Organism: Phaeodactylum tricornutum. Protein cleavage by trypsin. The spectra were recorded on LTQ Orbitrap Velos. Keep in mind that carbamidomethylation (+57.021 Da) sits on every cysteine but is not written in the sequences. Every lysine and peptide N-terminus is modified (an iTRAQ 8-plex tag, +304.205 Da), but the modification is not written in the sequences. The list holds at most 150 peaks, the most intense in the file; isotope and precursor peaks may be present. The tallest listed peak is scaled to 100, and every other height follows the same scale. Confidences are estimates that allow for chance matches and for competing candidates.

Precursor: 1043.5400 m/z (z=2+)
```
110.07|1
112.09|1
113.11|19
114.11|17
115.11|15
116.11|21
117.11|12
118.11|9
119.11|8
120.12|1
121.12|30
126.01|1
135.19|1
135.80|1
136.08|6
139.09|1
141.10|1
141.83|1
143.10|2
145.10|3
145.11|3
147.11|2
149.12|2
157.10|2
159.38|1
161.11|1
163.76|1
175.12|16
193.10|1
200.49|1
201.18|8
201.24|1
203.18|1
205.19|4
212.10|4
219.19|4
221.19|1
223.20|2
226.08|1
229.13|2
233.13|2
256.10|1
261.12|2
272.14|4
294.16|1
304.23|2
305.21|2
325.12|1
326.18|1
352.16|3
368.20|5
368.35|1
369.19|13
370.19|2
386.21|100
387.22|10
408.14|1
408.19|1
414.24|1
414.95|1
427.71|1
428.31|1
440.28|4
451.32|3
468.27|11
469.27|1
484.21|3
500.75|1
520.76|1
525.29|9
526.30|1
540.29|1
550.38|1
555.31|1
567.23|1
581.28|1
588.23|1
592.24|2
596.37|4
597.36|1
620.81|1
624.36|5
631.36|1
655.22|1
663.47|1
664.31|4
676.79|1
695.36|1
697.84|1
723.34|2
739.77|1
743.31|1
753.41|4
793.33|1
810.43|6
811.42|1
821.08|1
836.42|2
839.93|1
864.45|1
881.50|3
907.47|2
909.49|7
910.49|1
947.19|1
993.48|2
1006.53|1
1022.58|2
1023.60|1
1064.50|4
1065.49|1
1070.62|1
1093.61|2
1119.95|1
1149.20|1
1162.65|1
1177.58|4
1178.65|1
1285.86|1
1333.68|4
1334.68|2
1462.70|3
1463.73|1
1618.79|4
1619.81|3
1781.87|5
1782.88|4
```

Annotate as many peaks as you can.
R-NH3 immonium: 112.09
reporter: 113.11
reporter: 114.11
reporter: 115.11
reporter: 116.11
reporter: 117.11
reporter: 118.11
reporter: 119.11
reporter: 120.12
reporter: 121.12
Y immonium: 136.08
int(GV): 157.10
y1: 175.12
int(PN): 212.10
y2-NH3: 272.14
cleaved tag: 305.21
y3-H2O: 368.20
y3-NH3: 369.19
y3-NH3 iso1: 370.19
y3: 386.21
y3 iso1: 387.22
int(EYD): 408.14
a1: 440.28
b1: 468.27
b1 iso1: 469.27
y4-NH3: 484.21
b2: 525.29
b2 iso1: 526.30
a3: 596.37
b3: 624.36
y5: 664.31
y13-NH3²⁺: 723.34
b4: 753.41
y6: 793.33
b5: 810.43
a6: 881.50
b6: 909.49
b6 iso1: 910.49
b7: 1022.58
y9: 1064.50
b8: 1093.61
b9-H2O: 1162.65
y10: 1177.58
y12: 1333.68
y12 iso1: 1334.68
y13: 1462.70
y15: 1618.79
y15 iso1: 1619.81

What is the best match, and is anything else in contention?
YGVEGVIASIEYDPNR, 99%

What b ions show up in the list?
b1, b2, b3, b4, b5, b6, b7 and b8.

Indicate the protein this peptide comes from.
Large ribosomal subunit protein uL2c (rpl2, A0T0I1), residues 72 to 87.